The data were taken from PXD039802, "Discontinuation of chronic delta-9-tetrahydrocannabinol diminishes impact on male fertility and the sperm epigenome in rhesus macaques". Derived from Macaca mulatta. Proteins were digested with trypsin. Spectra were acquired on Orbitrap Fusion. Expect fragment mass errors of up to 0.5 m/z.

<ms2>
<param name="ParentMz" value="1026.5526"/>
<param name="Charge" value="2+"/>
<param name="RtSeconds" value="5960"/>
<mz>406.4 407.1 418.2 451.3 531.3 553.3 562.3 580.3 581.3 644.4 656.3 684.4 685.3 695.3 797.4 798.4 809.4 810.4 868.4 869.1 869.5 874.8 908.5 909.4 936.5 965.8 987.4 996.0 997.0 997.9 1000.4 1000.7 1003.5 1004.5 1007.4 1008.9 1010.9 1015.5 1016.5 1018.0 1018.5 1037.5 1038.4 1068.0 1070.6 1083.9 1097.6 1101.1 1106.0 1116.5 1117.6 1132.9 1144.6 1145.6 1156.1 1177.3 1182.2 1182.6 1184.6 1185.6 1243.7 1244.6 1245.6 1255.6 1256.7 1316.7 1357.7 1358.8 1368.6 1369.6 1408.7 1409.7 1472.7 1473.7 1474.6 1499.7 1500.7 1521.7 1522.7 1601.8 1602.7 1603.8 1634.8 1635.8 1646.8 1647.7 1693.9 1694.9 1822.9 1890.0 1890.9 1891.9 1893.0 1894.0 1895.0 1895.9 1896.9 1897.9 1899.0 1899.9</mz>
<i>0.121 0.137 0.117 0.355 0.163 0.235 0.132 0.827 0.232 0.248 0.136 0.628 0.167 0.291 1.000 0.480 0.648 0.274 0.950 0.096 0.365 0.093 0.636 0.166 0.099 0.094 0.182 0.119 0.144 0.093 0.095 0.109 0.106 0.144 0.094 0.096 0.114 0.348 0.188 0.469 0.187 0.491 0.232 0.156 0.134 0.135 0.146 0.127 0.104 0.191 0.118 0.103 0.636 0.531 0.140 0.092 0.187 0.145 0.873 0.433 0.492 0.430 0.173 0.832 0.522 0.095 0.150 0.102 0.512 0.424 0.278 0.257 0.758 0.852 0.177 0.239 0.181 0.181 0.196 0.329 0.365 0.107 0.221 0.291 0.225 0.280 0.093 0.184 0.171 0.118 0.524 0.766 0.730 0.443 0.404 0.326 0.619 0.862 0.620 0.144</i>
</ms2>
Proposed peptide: (tmtpro)-TFMLAFEVNDEK(tmtpro)
ID confidence: 99%
Runners-up: none found
Error: +0.6 ppm
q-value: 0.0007
Observed mass: 2051.091 Da
Marked peaks:
y1: 451.3
y2: 580.3
y3: 695.3
y4: 809.4
y5: 908.5
y6: 1037.5
y7: 1184.6
y8: 1255.6
y9: 1368.6
y10: 1499.7
y11: 1646.8
b1: 406.4
b2: 553.3
b3: 684.4
b4: 797.4
b5: 868.4
b6: 1015.5
b7: 1144.6
b8: 1243.7
b9: 1357.7
b10: 1472.7
b11: 1601.8
y2-18: 562.3
a3: 656.3
y2+i: 581.3
b3+i: 685.3
b4+i: 798.4
y4+i: 810.4
y5+i: 909.4
b6+i: 1016.5
y6+i: 1038.4
b7+i: 1145.6
y7+i: 1185.6
b8+i: 1244.6
y8+i: 1256.7
b9+i: 1358.8
y9+i: 1369.6
b10+i: 1473.7
y10+i: 1500.7
b11+i: 1602.7
y11+i: 1647.7